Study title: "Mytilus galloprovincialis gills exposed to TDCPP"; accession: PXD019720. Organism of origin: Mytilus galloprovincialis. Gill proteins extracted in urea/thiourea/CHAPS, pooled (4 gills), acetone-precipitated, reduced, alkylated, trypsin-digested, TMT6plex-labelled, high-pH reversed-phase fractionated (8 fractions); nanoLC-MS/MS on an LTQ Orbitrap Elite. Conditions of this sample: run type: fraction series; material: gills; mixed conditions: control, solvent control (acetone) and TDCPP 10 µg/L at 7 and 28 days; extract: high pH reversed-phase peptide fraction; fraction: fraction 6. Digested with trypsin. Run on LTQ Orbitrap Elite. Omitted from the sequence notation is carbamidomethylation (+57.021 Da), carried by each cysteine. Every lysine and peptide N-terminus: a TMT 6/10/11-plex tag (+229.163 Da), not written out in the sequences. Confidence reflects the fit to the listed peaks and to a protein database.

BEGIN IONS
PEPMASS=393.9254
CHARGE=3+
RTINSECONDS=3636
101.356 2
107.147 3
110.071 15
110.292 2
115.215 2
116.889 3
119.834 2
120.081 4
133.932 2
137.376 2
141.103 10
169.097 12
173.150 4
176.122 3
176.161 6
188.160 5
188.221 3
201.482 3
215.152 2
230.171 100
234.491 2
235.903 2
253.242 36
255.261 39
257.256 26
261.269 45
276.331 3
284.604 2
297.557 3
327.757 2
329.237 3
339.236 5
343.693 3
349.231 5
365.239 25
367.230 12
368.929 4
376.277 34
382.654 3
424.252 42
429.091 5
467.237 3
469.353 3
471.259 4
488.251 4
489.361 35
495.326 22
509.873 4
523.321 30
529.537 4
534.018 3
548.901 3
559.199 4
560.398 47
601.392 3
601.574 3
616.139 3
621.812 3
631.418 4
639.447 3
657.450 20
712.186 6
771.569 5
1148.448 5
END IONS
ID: HGVPALK 99%
PTMs: only the fixed ones; Formula: C49[13C]8H96N12[15N]2O12; Matched intensity: 51%; Cleavages seen: 6 of 6; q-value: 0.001; Protein: SCP domain-containing protein (MGAL_10B029064, A0A8B6EJQ6); Species: Mytilus galloprovincialis; Residues the ladder does not order: none
Peak annotations:
mz,ion
110.071,imm H
230.171,tag ion
339.236,a(1)
367.230,b(1)
376.277,y(1)
424.252,b(2)
489.361,y(2)
495.326,a(3)
523.321,b(3)
560.398,y(3)
657.450,y(4)